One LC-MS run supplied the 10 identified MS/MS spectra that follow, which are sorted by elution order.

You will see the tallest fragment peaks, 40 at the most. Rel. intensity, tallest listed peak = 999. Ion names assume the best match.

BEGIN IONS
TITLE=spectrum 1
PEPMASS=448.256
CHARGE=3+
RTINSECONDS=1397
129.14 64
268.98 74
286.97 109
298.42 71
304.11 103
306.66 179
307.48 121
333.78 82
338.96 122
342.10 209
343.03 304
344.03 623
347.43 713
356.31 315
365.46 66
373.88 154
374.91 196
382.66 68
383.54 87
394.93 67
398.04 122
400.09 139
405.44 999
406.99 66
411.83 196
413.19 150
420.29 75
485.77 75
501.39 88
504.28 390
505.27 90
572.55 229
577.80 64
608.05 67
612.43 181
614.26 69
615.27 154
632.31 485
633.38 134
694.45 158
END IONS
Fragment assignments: {"347.43": "b9^3 or b6-H2O^2", "632.31": "y5", "504.28": "y4", "356.31": "b3 or b6^2", "572.55": "y9^2", "612.43": "b5", "306.66": "b5^2", "694.45": "b6-NH3", "615.27": "y5-NH3", "633.38": "y5 13C", "304.11": "y2", "505.27": "y4 13C", "420.29": "b7^2", "614.26": "y5-H2O"}
Sequence: AKRQKVQAERE
Confidence: very high
PTMs: none; Protein's organism: Schizosaccharomyces pombe; Measured neutral mass: 1341.746 Da; Order not fixed by the main ion series: A1-K2, R3-K5, A8-E9, R10-E11

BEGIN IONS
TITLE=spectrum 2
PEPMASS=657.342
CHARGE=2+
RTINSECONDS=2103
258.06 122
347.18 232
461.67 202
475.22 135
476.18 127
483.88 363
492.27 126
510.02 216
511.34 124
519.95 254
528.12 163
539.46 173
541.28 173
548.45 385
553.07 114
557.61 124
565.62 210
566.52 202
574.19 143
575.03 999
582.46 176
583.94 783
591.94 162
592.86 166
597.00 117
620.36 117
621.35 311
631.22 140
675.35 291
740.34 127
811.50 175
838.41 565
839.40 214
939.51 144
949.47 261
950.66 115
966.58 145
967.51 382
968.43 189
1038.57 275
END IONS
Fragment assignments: {"583.94": "b10^2", "838.41": "y7", "548.45": "b9^2", "967.51": "b8", "483.88": "y8^2", "621.35": "b5-H2O", "675.35": "y6", "949.47": "b8-H2O or y8-NH3", "347.18": "y3", "839.40": "y7 13C", "968.43": "b8 13C", "541.28": "y9^2", "591.94": "y10^2", "966.58": "y8", "574.19": "y5", "740.34": "b6"}
Sequence: MTDKYTKVKAE
Confidence: very high
PTMs: none; Protein's organism: Schizosaccharomyces pombe; Measured neutral mass: 1312.669 Da; Order not fixed by the main ion series: K7-V8

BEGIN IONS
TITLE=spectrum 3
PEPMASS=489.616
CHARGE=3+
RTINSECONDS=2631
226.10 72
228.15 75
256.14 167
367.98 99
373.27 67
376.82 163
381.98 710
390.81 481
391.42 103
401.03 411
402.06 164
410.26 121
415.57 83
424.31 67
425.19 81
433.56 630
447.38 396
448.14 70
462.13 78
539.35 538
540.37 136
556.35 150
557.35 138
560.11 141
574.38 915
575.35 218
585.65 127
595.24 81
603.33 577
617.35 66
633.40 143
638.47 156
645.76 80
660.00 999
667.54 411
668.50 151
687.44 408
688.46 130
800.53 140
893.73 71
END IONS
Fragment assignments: {"574.38": "y5", "381.98": "b7-H2O^2", "603.33": "b11^2", "539.35": "b5", "390.81": "b7^2", "401.03": "y7^2", "667.54": "b6", "687.44": "y6", "447.38": "b8^2", "575.35": "y5 13C", "256.14": "b2", "668.50": "b6 13C", "556.35": "y5-H2O", "560.11": "b10^2", "800.53": "y7", "540.37": "b5 13C", "688.46": "y6 13C", "410.26": "b4", "228.15": "a2", "893.73": "b8"}
Sequence: RVPGEKILPKSNE
Confidence: very high
PTMs: none; Protein's organism: Schizosaccharomyces pombe; Measured neutral mass: 1465.826 Da; Order not fixed by the main ion series: R1-V2, P3-G4, P9-K10, N12-E13

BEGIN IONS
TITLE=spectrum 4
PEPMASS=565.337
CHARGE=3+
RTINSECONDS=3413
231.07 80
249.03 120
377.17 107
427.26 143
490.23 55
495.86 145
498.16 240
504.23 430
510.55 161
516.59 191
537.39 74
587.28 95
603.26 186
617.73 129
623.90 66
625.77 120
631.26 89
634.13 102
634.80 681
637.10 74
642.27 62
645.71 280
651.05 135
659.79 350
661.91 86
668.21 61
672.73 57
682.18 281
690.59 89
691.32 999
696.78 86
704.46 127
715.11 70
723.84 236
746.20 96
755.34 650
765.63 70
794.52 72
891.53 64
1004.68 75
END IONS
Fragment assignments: {"691.32": "y12^2", "634.80": "y11^2", "755.34": "y13^2", "659.79": "b12^2", "723.84": "b13^2", "516.59": "b14^3", "603.26": "b11^2", "427.26": "b4", "249.03": "y2", "377.17": "y3", "587.28": "y5", "231.07": "y2-H2O", "490.23": "y4"}
Sequence: GQKIIRPLSNPIKTE
Confidence: very high
PTMs: none; Protein's organism: Schizosaccharomyces pombe; Measured neutral mass: 1692.989 Da; Order not fixed by the main ion series: G1-Q2, I5-N10

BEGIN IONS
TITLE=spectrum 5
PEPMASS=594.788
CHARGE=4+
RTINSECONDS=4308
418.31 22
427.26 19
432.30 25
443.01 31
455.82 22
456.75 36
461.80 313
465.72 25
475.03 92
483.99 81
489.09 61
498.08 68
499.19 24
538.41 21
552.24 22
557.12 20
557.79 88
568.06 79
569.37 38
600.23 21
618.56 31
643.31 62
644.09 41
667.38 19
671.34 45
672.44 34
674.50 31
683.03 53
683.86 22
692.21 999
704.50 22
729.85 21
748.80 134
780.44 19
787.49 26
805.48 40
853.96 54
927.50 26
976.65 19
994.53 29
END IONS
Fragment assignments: {"692.21": "y12^2", "461.80": "y12^3", "748.80": "y13^2", "483.99": "b13^3", "671.34": "b5", "994.53": "b8", "927.50": "y7", "552.24": "b4-H2O", "780.44": "y6"}
Sequence: [Acetyl]-M[Oxidation]DKHTPLLPGDSVFSRC[Carbamidomethyl]KTE
Confidence: high
PTMs: acetylation on the N-terminus, oxidation on M1 and carbamidomethylation on C17; Protein's organism: Schizosaccharomyces pombe; Measured neutral mass: 2375.123 Da; Order not fixed by the main ion series: M1-T5, P6-L7, P9-V13, S15-E20

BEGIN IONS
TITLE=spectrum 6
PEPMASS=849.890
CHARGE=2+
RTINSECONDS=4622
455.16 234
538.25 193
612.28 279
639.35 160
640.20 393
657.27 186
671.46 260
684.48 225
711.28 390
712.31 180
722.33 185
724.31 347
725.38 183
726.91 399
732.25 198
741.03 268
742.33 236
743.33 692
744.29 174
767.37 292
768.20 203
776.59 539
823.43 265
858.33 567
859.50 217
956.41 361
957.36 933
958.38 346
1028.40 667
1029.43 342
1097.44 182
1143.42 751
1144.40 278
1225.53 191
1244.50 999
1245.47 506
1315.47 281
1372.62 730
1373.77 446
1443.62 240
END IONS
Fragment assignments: {"1244.50": "y11", "957.36": "y8", "1143.42": "y10", "1372.62": "y13", "743.33": "y6", "1028.40": "y9", "858.33": "y7", "776.59": "b16^2", "1245.47": "y11 13C", "1373.77": "y13 13C", "956.41": "b11", "724.31": "b9-H2O", "958.38": "y8 13C", "1029.43": "y9 13C", "1315.47": "y12", "1144.40": "y10 13C", "741.03": "b15^2", "823.43": "b10-H2O", "671.46": "b8", "1443.62": "y14", "742.33": "b9", "455.16": "b6", "859.50": "y7 13C", "538.25": "b7-H2O", "722.33": "y14^2", "725.38": "b9-H2O 13C", "744.29": "y6 13C"}
Sequence: ALAAGATDAVDSNHWAE
Confidence: very high
PTMs: none; Protein's organism: Schizosaccharomyces pombe; Measured neutral mass: 1697.765 Da; Order not fixed by the main ion series: A1-A3, S12-W15

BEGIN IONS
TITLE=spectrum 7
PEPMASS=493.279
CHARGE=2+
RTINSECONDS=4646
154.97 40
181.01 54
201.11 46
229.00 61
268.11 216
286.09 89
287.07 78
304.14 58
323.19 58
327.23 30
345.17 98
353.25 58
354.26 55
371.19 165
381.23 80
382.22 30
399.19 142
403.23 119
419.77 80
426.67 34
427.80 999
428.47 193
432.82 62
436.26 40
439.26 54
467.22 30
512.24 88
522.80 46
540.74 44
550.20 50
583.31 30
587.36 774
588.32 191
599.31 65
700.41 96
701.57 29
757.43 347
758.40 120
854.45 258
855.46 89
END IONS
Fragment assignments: {"427.80": "y8^2", "587.36": "y5", "757.43": "y7", "854.45": "y8", "268.11": "b3-H2O", "588.32": "y5 13C", "371.19": "a4", "399.19": "b4", "758.40": "y7 13C", "403.23": "y3", "700.41": "y6", "855.46": "y8 13C", "286.09": "b3", "512.24": "b5", "419.77": "b8^2", "381.23": "b4-H2O", "229.00": "b2", "304.14": "y2", "201.11": "a2", "583.31": "b6", "701.57": "y6 13C"}
Sequence: MPGLIAVRE
Confidence: very high
PTMs: none; Protein's organism: Schizosaccharomyces pombe; Measured neutral mass: 984.543 Da; Order not fixed by the main ion series: none

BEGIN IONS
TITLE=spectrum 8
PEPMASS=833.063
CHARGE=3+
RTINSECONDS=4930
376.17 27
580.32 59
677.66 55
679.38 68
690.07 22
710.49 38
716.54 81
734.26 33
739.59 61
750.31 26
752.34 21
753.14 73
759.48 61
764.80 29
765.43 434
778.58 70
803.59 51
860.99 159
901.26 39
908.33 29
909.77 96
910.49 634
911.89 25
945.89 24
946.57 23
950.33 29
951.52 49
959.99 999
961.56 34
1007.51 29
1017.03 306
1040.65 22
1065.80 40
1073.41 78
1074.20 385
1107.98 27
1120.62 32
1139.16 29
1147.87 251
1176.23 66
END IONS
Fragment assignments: {"765.43": "b20^3 or a7", "909.77": "b16^2 or y16^2", "778.58": "y7", "580.32": "y5", "1120.62": "b10", "1007.51": "b9", "908.33": "b8"}
Sequence: YTHGYGNDVLVQRTDVVNNFGE
Confidence: high
PTMs: none; Protein's organism: Schizosaccharomyces pombe; Measured neutral mass: 2496.167 Da; Order not fixed by the main ion series: Y1-D8, V11-D15, N18-E22

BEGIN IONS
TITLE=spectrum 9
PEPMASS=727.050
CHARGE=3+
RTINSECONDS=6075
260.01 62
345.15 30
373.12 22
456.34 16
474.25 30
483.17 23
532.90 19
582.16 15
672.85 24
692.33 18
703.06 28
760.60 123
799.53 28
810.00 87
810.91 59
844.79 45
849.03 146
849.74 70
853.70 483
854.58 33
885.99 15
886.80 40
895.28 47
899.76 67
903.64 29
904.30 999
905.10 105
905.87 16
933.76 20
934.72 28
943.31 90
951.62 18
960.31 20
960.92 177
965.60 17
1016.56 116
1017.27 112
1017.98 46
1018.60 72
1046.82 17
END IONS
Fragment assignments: {"904.30": "y16^2", "853.70": "y15^2", "960.92": "y17^2", "849.03": "b16^2", "760.60": "y13^2", "1016.56": "b10 or b19^2", "943.31": "b18^2", "810.00": "y14^2", "899.76": "b17^2", "260.01": "b3", "1017.98": "y18^2", "474.25": "b5", "903.64": "b9", "703.06": "y12^2", "799.53": "b15^2", "483.17": "y4", "373.12": "b4"}
Sequence: SGDITSVDQLVGRRIVTSFE
Confidence: very high
PTMs: none; Protein's organism: Schizosaccharomyces pombe; Measured neutral mass: 2178.128 Da; Order not fixed by the main ion series: S1-G2, L10-I15, F19-E20

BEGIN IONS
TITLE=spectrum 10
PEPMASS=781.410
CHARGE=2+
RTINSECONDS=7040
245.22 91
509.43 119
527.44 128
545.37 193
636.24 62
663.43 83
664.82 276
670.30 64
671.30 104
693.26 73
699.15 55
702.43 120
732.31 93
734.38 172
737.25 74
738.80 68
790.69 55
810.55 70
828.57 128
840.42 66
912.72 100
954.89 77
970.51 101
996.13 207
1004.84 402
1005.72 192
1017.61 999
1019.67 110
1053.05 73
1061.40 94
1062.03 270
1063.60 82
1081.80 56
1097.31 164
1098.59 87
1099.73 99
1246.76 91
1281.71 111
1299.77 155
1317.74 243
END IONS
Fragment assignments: {"1017.61": "y10", "1317.74": "b14", "545.37": "b6", "734.38": "y7", "1299.77": "b14-H2O", "828.57": "b9", "527.44": "b6-H2O", "1099.73": "b12", "245.22": "y2", "1246.76": "b13", "1098.59": "y11-H2O", "663.43": "y6", "810.55": "b9-H2O", "1081.80": "b12-H2O"}
Sequence: VASSTVPSVASIFAPE
Confidence: high
PTMs: none; Protein's organism: Schizosaccharomyces pombe; Measured neutral mass: 1560.805 Da; Order not fixed by the main ion series: V1-V6, P7-V9, S11-I12, P15-E16

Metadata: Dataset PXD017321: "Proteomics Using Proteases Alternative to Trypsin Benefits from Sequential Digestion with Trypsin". Species sampled: Schizosaccharomyces pombe OY26. Conditions of this sample: strain: oy26; material: whole cell lysate; extract: in-gel digest with GluC. Digestion enzyme: Glu-C. Instrument and fragmentation method: LTQ Orbitrap Elite, CID. Fragment tolerance: 0.5 m/z.